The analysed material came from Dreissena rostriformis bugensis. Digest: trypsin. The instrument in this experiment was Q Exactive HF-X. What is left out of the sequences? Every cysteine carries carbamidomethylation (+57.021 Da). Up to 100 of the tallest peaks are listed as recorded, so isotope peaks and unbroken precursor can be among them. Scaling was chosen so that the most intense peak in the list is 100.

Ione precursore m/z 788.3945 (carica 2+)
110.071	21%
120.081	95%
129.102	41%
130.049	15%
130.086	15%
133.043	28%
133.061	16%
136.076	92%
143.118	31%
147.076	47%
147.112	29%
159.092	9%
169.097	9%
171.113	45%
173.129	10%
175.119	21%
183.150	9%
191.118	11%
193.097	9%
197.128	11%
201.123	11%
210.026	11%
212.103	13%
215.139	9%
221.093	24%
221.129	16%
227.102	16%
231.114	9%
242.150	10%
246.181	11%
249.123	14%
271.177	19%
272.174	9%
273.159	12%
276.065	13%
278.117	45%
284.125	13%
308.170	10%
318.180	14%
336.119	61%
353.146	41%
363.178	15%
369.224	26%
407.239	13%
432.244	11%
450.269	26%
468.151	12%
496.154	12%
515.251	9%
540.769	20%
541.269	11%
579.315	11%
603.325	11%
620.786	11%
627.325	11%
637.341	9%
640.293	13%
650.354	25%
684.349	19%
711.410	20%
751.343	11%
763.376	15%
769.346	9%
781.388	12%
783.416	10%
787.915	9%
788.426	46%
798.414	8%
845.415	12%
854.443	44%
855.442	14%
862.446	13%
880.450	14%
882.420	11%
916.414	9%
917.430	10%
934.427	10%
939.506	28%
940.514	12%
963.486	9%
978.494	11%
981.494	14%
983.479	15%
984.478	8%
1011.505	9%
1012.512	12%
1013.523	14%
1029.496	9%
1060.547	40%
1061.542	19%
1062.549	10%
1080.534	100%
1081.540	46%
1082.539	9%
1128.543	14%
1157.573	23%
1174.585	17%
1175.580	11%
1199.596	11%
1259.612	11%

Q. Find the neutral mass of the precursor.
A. Using (m/z − 1.00728) × 2, the mass is 1574.774 Da.

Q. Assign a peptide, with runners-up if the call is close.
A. VAFTGSTEVGHLVMQ
Match confidence: 99%

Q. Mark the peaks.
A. 120.081 (immonium F), 147.076 (y1), 171.113 (b2), 278.117 (y2), 143.118 (a2), 1157.573 (y11), 110.071 (immonium H), 684.349 (y6), 130.049 (y1-NH3), 318.180 (b3), 407.239 (int VGHL), 1199.596 (b12), 627.325 (y5), 308.170 (int GHL), 783.416 (y7)

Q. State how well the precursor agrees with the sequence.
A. From the calculated m/z, 788.3954, an error of -1.2 ppm follows.

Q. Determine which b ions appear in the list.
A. b2, b3 and b12.

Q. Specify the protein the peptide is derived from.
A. Omega-crystallin (DPMN_137936, A0A9D4G6D6, Dreissena polymorpha), residues 233 to 247.